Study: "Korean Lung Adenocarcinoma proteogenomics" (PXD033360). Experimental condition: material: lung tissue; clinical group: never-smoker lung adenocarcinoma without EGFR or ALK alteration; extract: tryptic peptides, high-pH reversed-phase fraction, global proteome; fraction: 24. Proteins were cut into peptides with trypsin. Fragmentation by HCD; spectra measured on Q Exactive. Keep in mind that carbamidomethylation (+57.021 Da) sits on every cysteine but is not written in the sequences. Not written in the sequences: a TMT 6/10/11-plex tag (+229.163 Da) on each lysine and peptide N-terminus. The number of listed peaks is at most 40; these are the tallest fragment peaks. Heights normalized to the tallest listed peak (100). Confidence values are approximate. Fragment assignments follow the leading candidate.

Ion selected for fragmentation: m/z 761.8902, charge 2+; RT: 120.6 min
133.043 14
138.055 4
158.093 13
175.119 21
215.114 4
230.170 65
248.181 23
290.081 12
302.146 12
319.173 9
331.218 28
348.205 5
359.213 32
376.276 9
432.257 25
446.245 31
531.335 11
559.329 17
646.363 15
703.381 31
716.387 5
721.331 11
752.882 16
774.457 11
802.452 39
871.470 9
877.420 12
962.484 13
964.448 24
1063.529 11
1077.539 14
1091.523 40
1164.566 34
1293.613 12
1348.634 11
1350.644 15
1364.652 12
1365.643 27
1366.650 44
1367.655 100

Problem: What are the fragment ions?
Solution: 133.043 (imm. C(cam)), 158.093 (y1-17), 175.119 (y1), 215.114 (y2-17), 230.170 (whole tag), 290.081 (int CE), 302.146 (y3-17), 319.173 (y3), 331.218 (a1), 359.213 (b1), 432.257 (y4), 446.245 (b2), 531.335 (a3), 559.329 (b3), 646.363 (b4), 703.381 (b5), 721.331 (y6), 752.882 (precursor-18(2+)), 774.457 (a6), 802.452 (b6), 877.420 (y8), 962.484 (b7), 964.448 (y9), 1063.529 (a8), 1077.539 (y10), 1091.523 (b8), 1164.566 (y11)

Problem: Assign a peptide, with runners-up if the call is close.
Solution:
1) ESLSGVCEISGR - 99%

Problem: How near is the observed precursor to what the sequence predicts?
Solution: Error in ppm: -0.1 (calculated m/z 761.8903).

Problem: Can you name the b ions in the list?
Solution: b1, b2, b3, b4, b5, b6, b7 and b8.

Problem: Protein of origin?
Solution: Defensin alpha 5 (DEFA5, Q01523), residues 76 to 87.